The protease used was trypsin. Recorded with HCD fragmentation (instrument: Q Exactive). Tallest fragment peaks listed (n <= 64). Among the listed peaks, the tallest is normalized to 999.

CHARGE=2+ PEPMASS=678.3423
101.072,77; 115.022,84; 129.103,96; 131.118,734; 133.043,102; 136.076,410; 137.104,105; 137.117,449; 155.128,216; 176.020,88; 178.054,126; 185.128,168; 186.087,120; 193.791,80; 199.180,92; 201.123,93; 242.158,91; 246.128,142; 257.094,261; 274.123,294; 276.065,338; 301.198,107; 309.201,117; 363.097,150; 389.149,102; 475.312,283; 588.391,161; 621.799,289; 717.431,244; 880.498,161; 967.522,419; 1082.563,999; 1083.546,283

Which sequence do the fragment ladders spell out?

The precursor has m/z 678.3423 and charge 2+, which gives a neutral mass of 1354.670 Da.

y ladder (C-terminus first), start = water + proton (19.018):
y1 155.128: +136.110 = K(+8.01)
y3 309.201: +154.073 = a gap consistent with G + P
y4 475.312: +166.111 = R(+10.01)
y5 588.391: +113.079 = L/I
y6 717.431: +129.040 = E
y7 880.498: +163.067 = Y
y8 967.522: +87.024 = S
y9 1082.563: +115.041 = D
Last y ion to MH+: 273.11 = a gap consistent with C(+57.02) + L/I, or S + W

b-ion series, N-terminus onward, starting at 1.007 (a proton):
b2 274.123: +273.116 = a gap consistent with C(+57.02) + L/I, or S + W
b3 389.149: +115.026 = D

These steps get as far as [gap 273.116]DSYELR[Label:13C(6)15N(4)][gap 154.073]K[Label:13C(6)15N(2)], leaving the gaps open. Leu and Ile weigh the same, so both are written L.

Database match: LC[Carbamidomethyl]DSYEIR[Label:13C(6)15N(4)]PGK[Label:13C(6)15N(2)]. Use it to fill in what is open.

LC[Carbamidomethyl] weighs 273.115, for the gap of 273.116.
PG weighs 154.074, for the gap of 154.073.
Its calculated mass is 1354.667 Da, and the precursor gives 1354.670.

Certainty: 0.99
Fragment assignments: C(cam) immonium at 133.043; Y immonium at 136.076; y1-H2O at 137.117; y1 at 155.128; a2 at 246.128; b2 at 274.123; int. C[Carbamidomethyl]D at 276.065; y3 at 309.201; int. C[Carbamidomethyl]DS at 363.097; b3 at 389.149; y4 at 475.312; y5 at 588.391; y10^2 at 621.799; y6 at 717.431; y7 at 880.498; y8 at 967.522; y9 at 1082.563